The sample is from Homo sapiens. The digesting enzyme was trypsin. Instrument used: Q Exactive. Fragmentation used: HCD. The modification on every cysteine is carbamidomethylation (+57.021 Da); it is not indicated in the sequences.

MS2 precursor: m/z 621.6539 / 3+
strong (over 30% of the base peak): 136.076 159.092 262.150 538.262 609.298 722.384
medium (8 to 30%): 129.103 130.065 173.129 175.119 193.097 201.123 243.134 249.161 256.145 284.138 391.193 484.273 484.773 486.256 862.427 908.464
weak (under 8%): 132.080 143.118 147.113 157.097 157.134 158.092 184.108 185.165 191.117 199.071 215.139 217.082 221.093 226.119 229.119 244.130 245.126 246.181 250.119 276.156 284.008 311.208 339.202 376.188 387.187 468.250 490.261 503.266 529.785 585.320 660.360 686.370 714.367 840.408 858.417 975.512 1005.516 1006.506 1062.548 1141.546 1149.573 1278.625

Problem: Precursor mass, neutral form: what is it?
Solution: (m/z − 1.00728) × 3 = 1861.940 Da.

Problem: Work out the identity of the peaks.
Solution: 175.119 (y1), 262.150 (y2), 391.193 (y3), 538.262 (y4), 609.298 (y5), 722.384 (y6), 908.464 (y7), 1005.516 (y8), 503.266 (y8 2+), 1062.548 (y9), 1149.573 (y10), 1278.625 (y11), 157.097 (b2), 244.130 (b3), 486.256 (b5), 585.320 (b6), 714.367 (b7), 858.417 (b9), 1141.546 (b11), 158.092 (y1-NH3), 245.126 (y2-NH3), 226.119 (b3-H2O), 339.202 (b4-H2O), 468.250 (b5-H2O), 840.408 (b9-H2O), 129.103 (a2), 686.370 (a7), 173.129 (internal-SI-CO), 199.071 (internal-ES-H2O), 201.123 (internal-SI), 215.139 (internal-IQ[Deamidated]-CO), 217.082 (internal-ES), 229.119 (internal-Q[Deamidated]V), 243.134 (internal-IQ[Deamidated]), 256.145 (internal-PW-CO), 284.138 (internal-PW), 387.187 (internal-GSIQ[Deamidated]), 159.092 (immonium W)

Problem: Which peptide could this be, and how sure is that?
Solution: VGSIQ[Deamidated]VESGPWLAFESR [secure]